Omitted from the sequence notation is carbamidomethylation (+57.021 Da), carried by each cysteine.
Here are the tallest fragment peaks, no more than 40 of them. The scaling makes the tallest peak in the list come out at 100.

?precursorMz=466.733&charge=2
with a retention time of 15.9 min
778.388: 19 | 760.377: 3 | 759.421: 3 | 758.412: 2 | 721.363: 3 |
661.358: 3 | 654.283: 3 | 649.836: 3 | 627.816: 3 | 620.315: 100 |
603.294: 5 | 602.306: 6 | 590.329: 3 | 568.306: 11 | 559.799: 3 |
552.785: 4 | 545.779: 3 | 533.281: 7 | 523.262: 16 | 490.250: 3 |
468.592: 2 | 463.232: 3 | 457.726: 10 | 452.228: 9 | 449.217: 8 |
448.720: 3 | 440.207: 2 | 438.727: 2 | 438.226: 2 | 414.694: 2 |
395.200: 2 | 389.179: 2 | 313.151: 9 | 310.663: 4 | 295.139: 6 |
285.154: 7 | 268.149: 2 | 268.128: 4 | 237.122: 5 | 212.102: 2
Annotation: 395.200 (y3 +YGR), 452.228 (y4 +G), 523.262 (y5 +A), 620.315 (y6 +P), 310.663 (y6 2+), 721.363 (y7 +T), 778.388 (y8 +G), 438.226 (y9 2+ +P), 212.102 (b3 +GPG), 313.151 (b4 +T), 603.294 (y6-NH3), 760.377 (y8-H2O), 295.139 (b4-H2O), 463.232 (b6-H2O), 285.154 (a4), 457.726 (precursor-H2O 2+), 389.179 (internal PAGY)
Potential peptides: {"GPGTPAGYGR": "99%"}
Calculated monoisotopic mass: 931.4512 Da | Backbone bonds with an ion: 7 of 9 | Organism: Homo sapiens | Termini: one end was not made by the enzyme

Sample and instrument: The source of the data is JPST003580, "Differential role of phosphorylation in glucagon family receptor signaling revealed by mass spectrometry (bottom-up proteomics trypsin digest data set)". The origin of the sample is Homo sapiens. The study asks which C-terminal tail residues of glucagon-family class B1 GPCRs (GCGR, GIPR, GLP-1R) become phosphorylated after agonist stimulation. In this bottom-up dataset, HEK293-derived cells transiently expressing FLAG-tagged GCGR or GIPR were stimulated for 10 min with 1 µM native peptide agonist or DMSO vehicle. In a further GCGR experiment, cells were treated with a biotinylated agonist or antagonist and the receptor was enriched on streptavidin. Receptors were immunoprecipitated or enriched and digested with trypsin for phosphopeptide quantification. Sample details: strain: FreeStyle 293-F; material: cells; treatment: biotinylated GCGR antagonist; dose: 1 µM; time: 10 min. Protein cleavage by trypsin.